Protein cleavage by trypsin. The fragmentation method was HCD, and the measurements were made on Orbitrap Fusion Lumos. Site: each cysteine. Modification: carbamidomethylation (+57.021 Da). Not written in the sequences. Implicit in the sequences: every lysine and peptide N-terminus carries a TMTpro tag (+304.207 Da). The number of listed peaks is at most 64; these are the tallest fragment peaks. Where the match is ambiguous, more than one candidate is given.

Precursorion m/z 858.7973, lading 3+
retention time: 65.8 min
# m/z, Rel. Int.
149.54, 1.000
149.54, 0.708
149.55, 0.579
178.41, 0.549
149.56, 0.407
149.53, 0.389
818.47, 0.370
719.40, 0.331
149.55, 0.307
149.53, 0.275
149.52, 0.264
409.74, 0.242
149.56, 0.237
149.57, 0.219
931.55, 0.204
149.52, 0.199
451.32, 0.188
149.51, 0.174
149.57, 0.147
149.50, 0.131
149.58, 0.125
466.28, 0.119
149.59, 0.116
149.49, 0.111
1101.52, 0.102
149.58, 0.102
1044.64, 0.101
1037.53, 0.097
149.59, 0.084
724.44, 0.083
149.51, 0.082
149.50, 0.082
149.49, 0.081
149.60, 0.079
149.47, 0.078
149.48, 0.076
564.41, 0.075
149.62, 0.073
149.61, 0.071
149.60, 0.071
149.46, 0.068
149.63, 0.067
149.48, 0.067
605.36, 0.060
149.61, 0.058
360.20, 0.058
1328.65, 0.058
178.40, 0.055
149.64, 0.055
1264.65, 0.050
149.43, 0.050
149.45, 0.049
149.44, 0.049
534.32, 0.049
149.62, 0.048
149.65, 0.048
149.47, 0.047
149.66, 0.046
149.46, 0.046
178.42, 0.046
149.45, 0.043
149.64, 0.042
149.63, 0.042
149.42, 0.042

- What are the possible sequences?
  #1 ATGANVILTTGGIDDM[Oxidation]CLK, 99%

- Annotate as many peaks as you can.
  - 451.32: y1
- 534.32: b3
- 564.41: y2
- 605.36: b4
- 719.40: b5
- 724.44: y3
- 818.47: b6
- 931.55: b7
- 1037.53: y6-CH4SO
- 1044.64: b8
- 1101.52: y6
- 1264.65: y9-CH4SO
- 1328.65: y9

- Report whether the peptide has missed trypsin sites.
  The peptide contains none.

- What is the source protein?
  T-complex protein 1 subunit alpha (TCP1, P17987), residues 280 to 298.

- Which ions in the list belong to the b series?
  b3, b4, b5, b6, b7 and b8.

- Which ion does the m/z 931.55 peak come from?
  At m/z 931.55 the ion is b7, which denotes the first 7 residues (ATGANVI), charge 1+.